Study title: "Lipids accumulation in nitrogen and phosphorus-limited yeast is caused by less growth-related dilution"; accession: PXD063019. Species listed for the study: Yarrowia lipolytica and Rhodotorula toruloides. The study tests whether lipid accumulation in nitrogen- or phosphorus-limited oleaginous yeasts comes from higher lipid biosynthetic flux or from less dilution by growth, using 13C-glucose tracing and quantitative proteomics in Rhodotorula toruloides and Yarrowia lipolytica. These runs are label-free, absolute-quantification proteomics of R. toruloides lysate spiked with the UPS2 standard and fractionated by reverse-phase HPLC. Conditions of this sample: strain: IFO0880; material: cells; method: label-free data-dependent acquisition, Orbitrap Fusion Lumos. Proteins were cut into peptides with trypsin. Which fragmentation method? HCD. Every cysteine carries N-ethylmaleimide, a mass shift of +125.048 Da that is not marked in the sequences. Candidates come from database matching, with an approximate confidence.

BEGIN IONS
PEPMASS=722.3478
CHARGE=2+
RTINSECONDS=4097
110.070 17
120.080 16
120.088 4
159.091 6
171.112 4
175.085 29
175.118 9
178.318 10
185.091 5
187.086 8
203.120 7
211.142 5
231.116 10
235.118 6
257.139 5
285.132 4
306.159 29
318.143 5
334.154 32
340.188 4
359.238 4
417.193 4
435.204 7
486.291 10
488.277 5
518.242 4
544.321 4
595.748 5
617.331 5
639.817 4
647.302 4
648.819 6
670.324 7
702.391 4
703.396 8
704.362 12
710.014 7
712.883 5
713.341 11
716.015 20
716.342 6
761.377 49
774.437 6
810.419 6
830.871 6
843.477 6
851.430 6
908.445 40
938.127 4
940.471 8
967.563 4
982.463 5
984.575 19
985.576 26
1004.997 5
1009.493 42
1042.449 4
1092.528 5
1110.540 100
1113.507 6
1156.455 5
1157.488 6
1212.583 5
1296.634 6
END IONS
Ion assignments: 175.118 = y(1); 359.238 = y(3); 488.277 = y(4); 617.331 = y(5); 704.362 = y(6); 761.377 = y(7); 908.445 = y(8); 1009.493 = y(9); 1110.540 = y(10); 1296.634 = y(11); 648.819 = y(11)^2; 334.154 = b(2); 435.204 = b(3); 1092.528 = y(10)-H2O; 639.817 = y(11)-H2O^2; 417.193 = b(3)-H2O; 518.242 = b(4)-H2O; 306.159 = a(2); 713.341 = parent-H2O^2; 120.080 = imm F; 159.091 = imm W
Top candidate: FWTTFGSEEALR, probability 0.99
Mods: none
Chemical formula: C67H94N16O20
Monoisotopic mass: 1442.6830 Da
Intensity explained: 54%
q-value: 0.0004
Observed mass: 1442.681 Da
Order not fixed by the main ion series: A10-L11